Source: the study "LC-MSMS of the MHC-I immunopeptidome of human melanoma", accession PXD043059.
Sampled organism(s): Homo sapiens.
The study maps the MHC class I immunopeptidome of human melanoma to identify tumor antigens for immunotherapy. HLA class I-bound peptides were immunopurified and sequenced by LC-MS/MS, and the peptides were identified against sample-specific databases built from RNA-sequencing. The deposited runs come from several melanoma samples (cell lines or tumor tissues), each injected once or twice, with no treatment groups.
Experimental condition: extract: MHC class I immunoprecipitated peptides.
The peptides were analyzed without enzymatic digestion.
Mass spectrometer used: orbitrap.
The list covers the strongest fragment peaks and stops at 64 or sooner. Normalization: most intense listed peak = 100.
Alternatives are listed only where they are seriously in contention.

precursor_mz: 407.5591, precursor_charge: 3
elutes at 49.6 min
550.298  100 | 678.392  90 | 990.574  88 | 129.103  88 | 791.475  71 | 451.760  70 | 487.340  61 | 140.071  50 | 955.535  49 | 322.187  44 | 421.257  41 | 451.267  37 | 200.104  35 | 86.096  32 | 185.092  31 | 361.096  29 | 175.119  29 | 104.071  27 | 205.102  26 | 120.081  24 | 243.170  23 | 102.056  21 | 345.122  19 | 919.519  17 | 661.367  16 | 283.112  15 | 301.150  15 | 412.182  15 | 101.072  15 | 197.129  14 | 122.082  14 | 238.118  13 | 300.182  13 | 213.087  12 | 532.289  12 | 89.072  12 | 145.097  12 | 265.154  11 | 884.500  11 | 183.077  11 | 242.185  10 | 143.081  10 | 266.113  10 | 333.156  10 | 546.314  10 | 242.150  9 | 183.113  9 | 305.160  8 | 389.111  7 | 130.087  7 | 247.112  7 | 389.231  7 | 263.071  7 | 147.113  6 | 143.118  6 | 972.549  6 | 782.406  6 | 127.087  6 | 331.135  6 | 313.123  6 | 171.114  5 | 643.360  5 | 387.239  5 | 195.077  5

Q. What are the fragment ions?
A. 175.119 = y1 +R, 322.187 = y2 +F, 421.257 = y3 +V, 550.298 = y4 +E, 678.392 = y5 +K, 791.475 = y6 +L, 990.574 = y8 +AQ, 546.314 = y9^2+ +T, 305.160 = y2-NH3, 532.289 = y4-H2O, 661.367 = y5-NH3, 387.239 = y6-H2O^2+, 451.267 = y7-H2O^2+, 451.760 = y7-NH3^2+, 213.087 = b2-H2O, 412.182 = b4-H2O, 782.406 = b7-H2O, 102.056 = a1, 200.104 = int AQ, 242.150 = int QL, 242.185 = int LK, 301.150 = int TAQ, 86.096 = imm(L/I), 101.072 = imm(Q), 120.081 = imm(F)

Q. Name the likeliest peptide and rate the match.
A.
- ETAQLKEVFR, 0.99

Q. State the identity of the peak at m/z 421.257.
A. m/z 421.257 corresponds to y3, i.e. the last 3 residues (VFR), charge 1+.

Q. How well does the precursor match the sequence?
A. Error in ppm: -0.5 (calculated m/z 407.5593).

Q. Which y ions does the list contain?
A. y1, y2, y3, y4, y5, y6, y8 and y9.

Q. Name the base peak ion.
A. m/z 550.298 is due to y4, that is, the last 4 residues (EVFR), charge 1+.